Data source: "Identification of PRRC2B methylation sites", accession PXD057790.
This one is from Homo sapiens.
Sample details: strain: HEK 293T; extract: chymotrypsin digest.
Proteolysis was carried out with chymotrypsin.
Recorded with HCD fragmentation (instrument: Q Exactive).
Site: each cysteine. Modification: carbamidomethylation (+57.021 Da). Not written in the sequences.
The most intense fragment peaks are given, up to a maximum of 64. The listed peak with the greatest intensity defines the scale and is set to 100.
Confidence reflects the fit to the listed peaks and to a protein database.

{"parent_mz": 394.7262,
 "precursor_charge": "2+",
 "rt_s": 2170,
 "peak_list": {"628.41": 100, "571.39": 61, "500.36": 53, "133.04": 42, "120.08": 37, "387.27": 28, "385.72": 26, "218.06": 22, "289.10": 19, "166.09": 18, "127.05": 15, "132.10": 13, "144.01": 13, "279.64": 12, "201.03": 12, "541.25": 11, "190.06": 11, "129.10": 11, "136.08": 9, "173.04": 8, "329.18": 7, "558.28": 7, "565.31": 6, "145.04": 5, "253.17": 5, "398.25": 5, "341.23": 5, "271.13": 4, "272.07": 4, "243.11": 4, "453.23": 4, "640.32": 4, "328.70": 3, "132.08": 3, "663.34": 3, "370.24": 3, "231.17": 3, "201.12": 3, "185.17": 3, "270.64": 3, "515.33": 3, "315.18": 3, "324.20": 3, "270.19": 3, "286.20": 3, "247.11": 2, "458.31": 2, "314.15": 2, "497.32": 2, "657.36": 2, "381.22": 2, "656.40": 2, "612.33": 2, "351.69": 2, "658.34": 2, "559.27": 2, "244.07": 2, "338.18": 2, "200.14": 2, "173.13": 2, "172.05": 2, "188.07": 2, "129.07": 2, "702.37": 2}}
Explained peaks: y1 +L = 132.10, y2 +V = 231.17, y3 +R = 387.27, y4 +L = 500.36, y5 +A = 571.39, y5++ = 286.20, y6 +G = 628.41, b2 +CG = 218.06, b3 +A = 289.10, b5 +LR = 558.28, b5++ = 279.64, b6++ +V = 329.18, y3-NH3 = 370.24, b5-NH3 = 541.25, b5-H2O++ = 270.64, b5-NH3++ = 271.13, b6-NH3 = 640.32, a1 = 133.04, a2 = 190.06, p-H2O++ = 385.72, internal GA = 129.07, internal LR = 270.19, internal ALR = 341.23, internal GALR = 398.25
Best hit: CGALRVL
Chance of being right: 0.99
Mods: only the fixed ones
Chemical formula: C33H61N11O9S
Precursor mass error: +0.5 ppm
Order not shown by the fragments: none